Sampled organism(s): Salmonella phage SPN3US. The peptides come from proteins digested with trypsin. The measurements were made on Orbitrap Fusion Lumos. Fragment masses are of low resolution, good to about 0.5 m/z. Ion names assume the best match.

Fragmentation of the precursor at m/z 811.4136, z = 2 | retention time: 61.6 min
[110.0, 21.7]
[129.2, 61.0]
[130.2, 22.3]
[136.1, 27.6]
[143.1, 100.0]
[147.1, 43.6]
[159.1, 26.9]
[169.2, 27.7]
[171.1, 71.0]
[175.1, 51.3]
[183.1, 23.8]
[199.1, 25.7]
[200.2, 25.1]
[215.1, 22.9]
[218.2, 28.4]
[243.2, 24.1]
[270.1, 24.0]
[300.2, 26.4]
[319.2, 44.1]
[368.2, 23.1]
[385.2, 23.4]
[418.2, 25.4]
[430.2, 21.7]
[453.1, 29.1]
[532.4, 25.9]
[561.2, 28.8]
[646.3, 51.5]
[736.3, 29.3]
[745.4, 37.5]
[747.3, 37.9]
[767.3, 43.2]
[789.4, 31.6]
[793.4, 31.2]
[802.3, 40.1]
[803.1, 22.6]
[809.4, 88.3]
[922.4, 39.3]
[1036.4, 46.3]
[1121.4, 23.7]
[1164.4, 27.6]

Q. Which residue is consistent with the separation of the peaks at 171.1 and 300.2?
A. Observed 129.1, residue mass 129.0, matched to glutamate (E).

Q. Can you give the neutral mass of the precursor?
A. 1620.813 Da, i.e. (m/z − 1.00728) × 2.

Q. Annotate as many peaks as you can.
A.
ion	m/z
imm Y	136.1
a2	143.1
y1	147.1
b2	171.1
y2	218.2
b3	300.2
y3	319.2
y4	418.2
a5	430.2
y5	532.4
y6	646.3
precursor-H2O^2+	802.3
y7	809.4
y8	922.4
y9	1036.4
y10	1164.4

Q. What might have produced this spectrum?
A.
1. GIESAQNLYNNVTAK, probability 99%

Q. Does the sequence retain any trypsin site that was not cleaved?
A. The peptide contains none.